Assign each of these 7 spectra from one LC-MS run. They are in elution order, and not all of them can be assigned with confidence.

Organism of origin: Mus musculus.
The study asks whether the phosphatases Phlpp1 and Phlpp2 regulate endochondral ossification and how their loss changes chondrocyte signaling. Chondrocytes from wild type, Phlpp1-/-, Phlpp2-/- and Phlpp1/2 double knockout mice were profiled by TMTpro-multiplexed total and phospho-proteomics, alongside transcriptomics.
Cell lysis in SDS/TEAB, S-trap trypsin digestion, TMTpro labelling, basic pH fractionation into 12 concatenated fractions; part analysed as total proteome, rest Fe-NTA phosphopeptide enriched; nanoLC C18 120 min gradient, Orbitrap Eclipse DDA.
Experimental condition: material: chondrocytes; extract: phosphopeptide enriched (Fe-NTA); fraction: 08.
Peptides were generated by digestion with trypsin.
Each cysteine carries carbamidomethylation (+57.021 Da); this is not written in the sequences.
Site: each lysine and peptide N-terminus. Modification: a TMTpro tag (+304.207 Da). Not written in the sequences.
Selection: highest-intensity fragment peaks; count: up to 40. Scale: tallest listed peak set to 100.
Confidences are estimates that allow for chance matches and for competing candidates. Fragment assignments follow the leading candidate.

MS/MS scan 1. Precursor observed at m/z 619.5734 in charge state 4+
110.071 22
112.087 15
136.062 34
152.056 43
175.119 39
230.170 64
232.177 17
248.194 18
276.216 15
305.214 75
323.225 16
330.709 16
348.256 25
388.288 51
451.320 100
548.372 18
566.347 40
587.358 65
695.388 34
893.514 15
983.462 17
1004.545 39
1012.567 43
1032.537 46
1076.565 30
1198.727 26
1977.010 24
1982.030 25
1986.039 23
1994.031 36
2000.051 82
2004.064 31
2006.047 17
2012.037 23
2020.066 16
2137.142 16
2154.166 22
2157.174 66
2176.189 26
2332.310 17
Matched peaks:
mz,ion
451.320,y1 +K
566.347,y2 +D
695.388,y3 +E
1198.727,y5 +AK
587.358,b3-H3PO4
983.462,b6-H2O
1032.537,b7-H3PO4
112.087,immonium R-NH3
305.214,cleaved tag
Candidate peptides:
1. RGS[Phospho]TSQEM[Oxidation]AKEDK: 45%
2. RGSTS[Phospho]QEM[Oxidation]AKEDK: 25%
3. RGST[Phospho]SQEM[Oxidation]AKEDK: 25%

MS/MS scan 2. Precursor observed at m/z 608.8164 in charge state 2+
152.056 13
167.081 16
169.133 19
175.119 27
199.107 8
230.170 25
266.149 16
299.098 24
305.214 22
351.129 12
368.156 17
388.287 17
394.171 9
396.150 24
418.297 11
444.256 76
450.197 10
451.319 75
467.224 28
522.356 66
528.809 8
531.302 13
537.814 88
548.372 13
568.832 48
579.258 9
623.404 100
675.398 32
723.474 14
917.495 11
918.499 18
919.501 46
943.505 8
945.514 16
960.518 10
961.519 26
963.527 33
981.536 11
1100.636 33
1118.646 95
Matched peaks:
mz,ion
175.119,y1 +R
444.256,y4 +PAT
418.297,b1 +L
675.398,b4-H3PO4
305.214,cleaved tag
Candidate peptides:
1. LSTS[Phospho]PATR: 70%
2. LS[Phospho]TSPATR: 10%
3. LST[Phospho]SPATR: 5%

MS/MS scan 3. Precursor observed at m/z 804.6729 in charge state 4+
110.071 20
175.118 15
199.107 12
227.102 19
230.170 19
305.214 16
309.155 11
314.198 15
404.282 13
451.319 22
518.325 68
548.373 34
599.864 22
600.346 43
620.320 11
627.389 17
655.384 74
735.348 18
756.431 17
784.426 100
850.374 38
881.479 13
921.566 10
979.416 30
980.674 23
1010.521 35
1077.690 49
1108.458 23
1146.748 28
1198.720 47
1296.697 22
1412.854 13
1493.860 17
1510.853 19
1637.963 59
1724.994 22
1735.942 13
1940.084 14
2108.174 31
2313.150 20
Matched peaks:
mz,ion
175.118,y1 +R
600.346,y5
1296.697,y8 +PKS[Phospho]
1735.942,y13
404.282,b1 +V
518.325,b2 +N
655.384,b3 +H
784.426,b4 +E
881.479,b5 +P
1010.521,b6 +E
1198.720,y8-H3PO4
599.864,y8-H3PO4²⁺
1412.854,y10-H3PO4
1637.963,y13-H3PO4
1724.994,y14-H3PO4
1940.084,y17-H3PO4
2108.174,y19-H3PO4
627.389,a3
756.431,a4
199.107,internal EP-CO
227.102,internal EP
110.071,immonium H
305.214,cleaved tag
Candidate peptides:
1. VNHEPEPASGASPGATIPKS[Phospho]PSQLR: 99%

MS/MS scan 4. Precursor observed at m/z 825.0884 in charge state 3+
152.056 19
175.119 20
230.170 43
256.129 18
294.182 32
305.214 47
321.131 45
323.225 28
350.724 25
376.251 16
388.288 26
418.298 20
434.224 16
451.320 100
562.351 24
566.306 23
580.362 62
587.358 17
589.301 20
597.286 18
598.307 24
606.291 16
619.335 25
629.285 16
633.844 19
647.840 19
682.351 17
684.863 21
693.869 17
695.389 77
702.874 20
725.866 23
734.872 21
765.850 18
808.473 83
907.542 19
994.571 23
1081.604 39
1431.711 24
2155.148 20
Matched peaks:
mz,ion
451.320,y1 +K
580.362,y2 +E
695.389,y3 +D
808.473,y4 +L
907.542,y5 +V
994.571,y6 +S
1081.604,y7 +S
562.351,y2-H2O
587.358,b3-H3PO4
294.182,b3-H3PO4²⁺
350.724,b4-H3PO4²⁺
434.224,b5-H2O²⁺
598.307,b9-H3PO4²⁺
647.840,b10-H3PO4²⁺
734.872,b12-H3PO4²⁺
305.214,cleaved tag
Candidate peptides:
1. RGS[Phospho]ISSM[Oxidation]SSVSSVLDEK: 98%

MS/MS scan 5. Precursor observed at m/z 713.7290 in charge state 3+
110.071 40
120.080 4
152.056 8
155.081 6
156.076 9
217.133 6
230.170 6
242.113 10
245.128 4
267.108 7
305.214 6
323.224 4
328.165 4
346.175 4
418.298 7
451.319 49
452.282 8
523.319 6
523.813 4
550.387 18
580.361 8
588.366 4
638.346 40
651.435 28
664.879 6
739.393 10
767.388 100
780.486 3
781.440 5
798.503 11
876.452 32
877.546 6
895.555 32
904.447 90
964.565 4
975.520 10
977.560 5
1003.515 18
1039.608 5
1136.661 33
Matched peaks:
mz,ion
451.319,y1 +K
550.387,y2 +V
651.435,y3 +T
798.503,y4 +F
895.555,y5 +P
1039.608,y7 +GS
1136.661,y8 +P
452.282,b1 +F
523.319,b2 +A
638.346,b3 +D
767.388,b4 +E
904.447,b5 +H
1003.515,b6 +V
780.486,y4-H2O
877.546,y5-H2O
739.393,a4
876.452,a5
975.520,a6
155.081,internal PG
217.133,internal PF-CO
242.113,internal PGS
245.128,internal PF
267.108,internal EH
328.165,internal PFT-H2O
346.175,internal PFT
110.071,immonium H
120.080,immonium F
305.214,cleaved tag
Candidate peptides:
1. FADEHVPGSPFTVK: 99%

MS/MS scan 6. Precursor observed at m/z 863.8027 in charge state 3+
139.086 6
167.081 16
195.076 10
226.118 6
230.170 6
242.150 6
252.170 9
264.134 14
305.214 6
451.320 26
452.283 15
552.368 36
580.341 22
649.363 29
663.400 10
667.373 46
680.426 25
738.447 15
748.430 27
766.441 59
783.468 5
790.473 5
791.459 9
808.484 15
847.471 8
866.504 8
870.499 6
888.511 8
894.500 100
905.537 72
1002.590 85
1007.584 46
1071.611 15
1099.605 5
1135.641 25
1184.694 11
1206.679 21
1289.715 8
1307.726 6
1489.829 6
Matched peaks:
mz,ion
451.320,y1 +K
552.368,y2 +T
680.426,y3 +Q
808.484,y4 +Q
905.537,y5 +P
1002.590,y6 +P
452.283,b1 +F
580.341,b2 +Q
667.373,b3 +S
766.441,b4 +V
894.500,b5 +Q
1007.584,b6 +I
1135.641,b7 +Q
1206.679,b8 +A
1307.726,b9 +T
663.400,y3-NH3
790.473,y4-H2O
791.459,y4-NH3
888.511,y5-NH3
1071.611,y7-H3PO4
1184.694,y8-H3PO4
649.363,b3-H2O
748.430,b4-H2O
1289.715,b9-H2O
1489.829,b11-H3PO4
738.447,a4
866.504,a5
226.118,internal PQ
242.150,internal QI
305.214,cleaved tag
Candidate peptides:
1. FQSVQIQATLS[Phospho]PPQQTK: 99%

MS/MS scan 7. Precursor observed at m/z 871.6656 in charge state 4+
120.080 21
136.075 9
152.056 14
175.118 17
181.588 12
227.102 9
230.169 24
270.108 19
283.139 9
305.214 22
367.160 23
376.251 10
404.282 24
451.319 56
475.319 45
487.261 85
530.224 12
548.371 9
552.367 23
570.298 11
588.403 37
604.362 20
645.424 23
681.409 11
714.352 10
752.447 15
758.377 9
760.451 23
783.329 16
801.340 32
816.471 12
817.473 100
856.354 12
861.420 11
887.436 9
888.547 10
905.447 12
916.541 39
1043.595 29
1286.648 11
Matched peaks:
mz,ion
175.118,y1 +R
487.261,y5
856.354,y8 +STT[Phospho]
404.282,b1 +V
475.319,b2 +A
588.403,b3 +L
645.424,b4 +G
760.451,b5 +D
817.473,b6 +G
916.541,b7 +V
570.298,y6-H3PO4
758.377,y8-H3PO4
905.447,y9-H3PO4
888.547,a7
270.108,internal PGD
367.160,internal PPGD
530.224,internal PPGDY
120.080,immonium F
136.075,immonium Y
305.214,cleaved tag
Candidate peptides:
1. VALGDGVQLPPGDYSTT[Phospho]PGGTLFSTT[Phospho]PGGTR: 40%
2. VALGDGVQLPPGDYS[Phospho]TTPGGTLFSTT[Phospho]PGGTR: 10%
3. VALGDGVQLPPGDYSTTPGGT[Phospho]LFSTT[Phospho]PGGTR: 10%
4. VALGDGVQLPPGDYST[Phospho]TPGGTLFSTT[Phospho]PGGTR: 10%